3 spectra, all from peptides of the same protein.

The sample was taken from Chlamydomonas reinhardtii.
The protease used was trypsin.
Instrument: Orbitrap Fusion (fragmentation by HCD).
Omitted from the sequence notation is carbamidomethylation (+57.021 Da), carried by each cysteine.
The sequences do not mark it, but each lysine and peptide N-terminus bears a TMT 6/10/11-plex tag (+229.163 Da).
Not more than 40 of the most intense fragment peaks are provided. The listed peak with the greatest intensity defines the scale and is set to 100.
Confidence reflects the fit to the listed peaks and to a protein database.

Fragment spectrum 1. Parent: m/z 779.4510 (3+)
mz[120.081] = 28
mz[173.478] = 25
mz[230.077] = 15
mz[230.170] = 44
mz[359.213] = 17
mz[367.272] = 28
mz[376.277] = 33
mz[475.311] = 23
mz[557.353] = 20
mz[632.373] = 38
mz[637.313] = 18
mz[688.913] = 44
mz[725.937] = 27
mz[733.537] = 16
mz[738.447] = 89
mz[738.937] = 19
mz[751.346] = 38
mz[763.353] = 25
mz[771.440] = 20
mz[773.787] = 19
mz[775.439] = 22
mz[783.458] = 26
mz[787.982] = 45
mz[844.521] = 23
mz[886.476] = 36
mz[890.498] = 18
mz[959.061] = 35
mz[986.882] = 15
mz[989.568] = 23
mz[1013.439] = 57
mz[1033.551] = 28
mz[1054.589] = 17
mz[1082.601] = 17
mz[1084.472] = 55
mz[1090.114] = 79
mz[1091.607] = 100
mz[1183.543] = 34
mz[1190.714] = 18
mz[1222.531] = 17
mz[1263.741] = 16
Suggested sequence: EVVVDDFLGAEEAKK (0.99)
Annotated peaks: 120.081 F immonium | 230.170 whole tag | 359.213 b1+ | 367.272 y2++ | 376.277 y1+ | 557.353 b3+ | 725.937 y9++ | 733.537 y2+ | 771.440 b5+ | 773.787 parent-NH3+++ | 783.458 y10++ | 886.476 b6+ | 890.498 y12++ | 989.568 y14++ | 1033.551 b7+ | 1190.714 y7+

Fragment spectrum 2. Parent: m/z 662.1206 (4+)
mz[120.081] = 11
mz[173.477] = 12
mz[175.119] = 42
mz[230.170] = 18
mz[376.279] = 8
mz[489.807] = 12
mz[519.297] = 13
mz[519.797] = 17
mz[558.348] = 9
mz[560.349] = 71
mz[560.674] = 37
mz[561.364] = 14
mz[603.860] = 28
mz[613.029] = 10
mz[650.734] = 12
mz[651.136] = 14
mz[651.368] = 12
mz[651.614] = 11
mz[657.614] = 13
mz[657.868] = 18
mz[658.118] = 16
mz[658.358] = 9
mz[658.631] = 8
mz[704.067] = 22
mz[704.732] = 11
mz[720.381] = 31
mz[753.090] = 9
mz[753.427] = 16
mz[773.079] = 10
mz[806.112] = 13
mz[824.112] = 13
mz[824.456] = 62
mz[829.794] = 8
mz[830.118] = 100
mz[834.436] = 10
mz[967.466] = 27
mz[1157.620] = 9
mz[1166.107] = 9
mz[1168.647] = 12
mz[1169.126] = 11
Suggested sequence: VKYELDKDTGLCFVDR (0.99)
Annotated peaks: 120.081 F immonium | 175.119 y1+ | 230.170 whole tag | 489.807 b4++ | 603.860 b6++ | 613.029 b10+++ | 657.614 parent-H2O++++ | 657.868 parent-NH3++++ | 658.118 parent-NH3++++ isotope | 704.067 b12+++ | 720.381 y10++ | 753.090 b13+++ | 753.427 b13+++ isotope | 773.079 y15+++ | 824.456 b15+++ | 834.436 y12++ | 967.466 y8+

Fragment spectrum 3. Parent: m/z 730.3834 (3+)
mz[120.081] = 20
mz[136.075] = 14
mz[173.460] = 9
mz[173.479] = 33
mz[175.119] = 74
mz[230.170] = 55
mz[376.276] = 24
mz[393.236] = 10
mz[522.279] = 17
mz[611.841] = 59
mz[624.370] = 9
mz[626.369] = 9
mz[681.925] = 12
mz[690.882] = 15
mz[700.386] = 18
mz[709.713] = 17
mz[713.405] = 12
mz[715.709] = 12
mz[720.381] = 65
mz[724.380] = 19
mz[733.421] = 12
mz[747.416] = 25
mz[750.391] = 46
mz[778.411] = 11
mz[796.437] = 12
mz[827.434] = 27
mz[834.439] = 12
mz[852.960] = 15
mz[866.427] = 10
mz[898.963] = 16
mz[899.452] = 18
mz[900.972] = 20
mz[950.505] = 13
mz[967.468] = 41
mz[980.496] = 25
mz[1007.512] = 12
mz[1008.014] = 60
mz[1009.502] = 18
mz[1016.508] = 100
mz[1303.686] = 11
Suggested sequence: YELDKDTGLCFVDR (0.99)
Annotated peaks: 120.081 F immonium | 136.075 Y immonium | 175.119 y1+ | 230.170 whole tag | 393.236 b1+ | 522.279 b2+ | 611.841 b6++ | 690.882 b8++ | 720.381 y10++ | 724.380 parent-H2O+++ | 747.416 b9++ | 750.391 b4+ | 827.434 b10++ | 834.439 y12++ | 866.427 y7+ | 898.963 y13++ | 900.972 b11++ | 950.505 b12++ | 967.468 y8+ | 1008.014 b13++

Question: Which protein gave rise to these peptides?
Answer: Soluble inorganic pyrophosphatase 2 (ppa2, Q949J1).

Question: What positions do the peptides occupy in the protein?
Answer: VKYELDKDTGLCFVDR (37-52), YELDKDTGLCFVDR (39-52), EVVVDDFLGAEEAKK (155-169).

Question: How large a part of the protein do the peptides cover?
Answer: 16% of the sequence (31 out of 192 residues).